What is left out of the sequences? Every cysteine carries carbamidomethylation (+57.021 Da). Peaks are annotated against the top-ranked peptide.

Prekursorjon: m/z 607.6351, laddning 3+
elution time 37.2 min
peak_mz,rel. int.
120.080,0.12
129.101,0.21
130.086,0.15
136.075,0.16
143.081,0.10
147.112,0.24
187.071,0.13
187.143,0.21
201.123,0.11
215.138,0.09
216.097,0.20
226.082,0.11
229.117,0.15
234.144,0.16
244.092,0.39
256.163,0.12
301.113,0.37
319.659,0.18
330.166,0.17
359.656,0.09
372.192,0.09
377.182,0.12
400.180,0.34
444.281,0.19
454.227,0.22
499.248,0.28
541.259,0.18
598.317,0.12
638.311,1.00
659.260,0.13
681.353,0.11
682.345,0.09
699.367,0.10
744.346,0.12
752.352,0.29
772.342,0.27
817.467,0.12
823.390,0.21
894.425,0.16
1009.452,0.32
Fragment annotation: {"147.112": "y1", "234.144": "y2", "454.227": "y4", "541.259": "y5", "638.311": "y6", "319.659": "y6^2+", "752.352": "y7", "823.390": "y8", "894.425": "y9", "1009.452": "y10", "244.092": "b2", "301.113": "b3", "400.180": "b4", "499.248": "b5", "598.317": "b6", "699.367": "b7", "129.101": "y1-H2O", "130.086": "y1-NH3", "226.082": "b2-H2O", "681.353": "b7-H2O", "216.097": "a2", "143.081": "int AA", "187.071": "int EG", "187.143": "int TI-CO", "201.123": "int VT", "215.138": "int TI", "229.117": "int ID", "256.163": "int GVV", "330.166": "int TID", "136.075": "immonium Y"}
Leading candidate: NEGVVVTIDAANPSGYSK
Match confidence: 99%
Precursor error: -6.4 ppm | Backbone bonds with an ion: 15 of 17 | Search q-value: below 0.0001 | Neutral mass: 1819.883 Da | Residues whose order the peaks leave open: N1-E2, G15-Y16

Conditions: The proteins had been digested by trypsin. MS instrument: Orbitrap Exploris 480 | fragmentation: HCD.